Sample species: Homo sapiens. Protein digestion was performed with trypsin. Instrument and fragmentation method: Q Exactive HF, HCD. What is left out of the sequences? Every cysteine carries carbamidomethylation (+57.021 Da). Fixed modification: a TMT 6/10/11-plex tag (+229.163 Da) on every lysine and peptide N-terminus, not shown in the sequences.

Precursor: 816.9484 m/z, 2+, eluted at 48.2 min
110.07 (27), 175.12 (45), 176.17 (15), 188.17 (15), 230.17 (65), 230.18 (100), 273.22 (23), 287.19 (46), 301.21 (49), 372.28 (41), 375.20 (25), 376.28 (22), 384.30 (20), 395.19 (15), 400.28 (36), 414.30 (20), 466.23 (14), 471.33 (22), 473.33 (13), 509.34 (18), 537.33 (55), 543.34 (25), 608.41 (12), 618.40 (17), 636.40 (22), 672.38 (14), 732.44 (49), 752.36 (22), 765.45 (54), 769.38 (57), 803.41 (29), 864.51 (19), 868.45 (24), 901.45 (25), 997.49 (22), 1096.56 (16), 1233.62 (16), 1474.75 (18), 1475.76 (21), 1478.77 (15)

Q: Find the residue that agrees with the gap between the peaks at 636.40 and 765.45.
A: Observed difference: 129.05. Matching residue: glutamate (E). Residue mass: 129.04.

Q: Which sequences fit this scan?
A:
* GIHVEVPPAEAER - high, 99%

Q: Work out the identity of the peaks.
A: y1 at 175.12, y3 at 375.20, y7 at 769.38, y8 at 868.45, y9 at 997.49, y10 at 1096.56, y11 at 1233.62, b1 at 287.19, b2 at 400.28, b3 at 537.33, b4 at 636.40, b5 at 765.45, b6 at 864.51, y7-NH3 at 752.36, b4-H2O at 618.40, a2 at 372.28, a3 at 509.34, a4 at 608.41, internal PPAE at 395.19, internal PPAEA at 466.23, H immonium at 110.07, whole tag at 230.17

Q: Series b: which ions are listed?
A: b1, b2, b3, b4, b5 and b6.

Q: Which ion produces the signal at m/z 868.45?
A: m/z 868.45 corresponds to y8, i.e. the last 8 residues (VPPAEAER), charge 1+.

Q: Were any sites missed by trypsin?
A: Count: 0.

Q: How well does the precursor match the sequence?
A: Computed m/z 816.9490, giving -0.7 ppm error.